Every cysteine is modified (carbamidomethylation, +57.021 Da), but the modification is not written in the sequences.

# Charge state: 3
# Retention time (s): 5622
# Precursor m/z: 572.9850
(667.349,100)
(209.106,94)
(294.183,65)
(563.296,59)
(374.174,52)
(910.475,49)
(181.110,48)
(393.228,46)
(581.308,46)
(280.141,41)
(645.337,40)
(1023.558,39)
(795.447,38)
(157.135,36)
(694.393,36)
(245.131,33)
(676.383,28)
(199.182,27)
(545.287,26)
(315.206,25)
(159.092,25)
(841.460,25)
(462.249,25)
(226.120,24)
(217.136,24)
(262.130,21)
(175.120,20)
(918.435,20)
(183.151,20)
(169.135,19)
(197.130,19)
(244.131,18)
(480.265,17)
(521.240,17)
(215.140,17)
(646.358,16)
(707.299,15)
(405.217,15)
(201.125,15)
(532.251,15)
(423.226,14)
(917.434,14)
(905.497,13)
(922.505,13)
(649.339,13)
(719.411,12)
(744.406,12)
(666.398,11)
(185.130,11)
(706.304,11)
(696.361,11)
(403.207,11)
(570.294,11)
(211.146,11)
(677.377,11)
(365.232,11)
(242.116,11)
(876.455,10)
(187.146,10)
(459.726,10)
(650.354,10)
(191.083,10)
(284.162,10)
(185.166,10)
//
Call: HAAISTLLDKPFEFK
How sure: 0.99
Other contenders: none found
PTMs: none; Elemental formula: C81H125N19O22; Calculated mass: 1715.9247 Da; From protein: Calnexin (A0A8R1WHT7); Observed mass: 1715.933 Da
Matched peaks:
internal-AI-CO 157.14
a2 181.11
internal-AI 185.13
internal-TL-CO 187.15
internal-TL-H2O 197.13
internal-IS 201.13
b2 209.11
internal-TL 215.14
internal-PF-CO 217.14
internal-DK 244.13
internal-PF 245.13
b3-H2O 262.13
b3 280.14
y2 294.18
a4 365.23
internal-PFE 374.17
b4 393.23
y3-H2O 405.22
y3 423.23
b5-H2O 462.25
b5 480.27
internal-PFEF 521.24
b6-H2O 563.30
y4 570.29
b6 581.31
y5-H2O 649.34
a7 666.40
y5 667.35
b7-H2O 676.38
b7 694.39
y12^2 719.41
y6 795.45
y7 910.48
b9 922.51
y8 1023.56

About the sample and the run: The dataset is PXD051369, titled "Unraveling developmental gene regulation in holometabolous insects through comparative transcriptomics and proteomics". The material is from Bombyx mori. Recorded for this sample: material: whole animal; time: egg, freshly laid (white); stage: egg. Digestion of the proteins employed trypsin. Instrument: Orbitrap Exploris 480; fragmentation: HCD.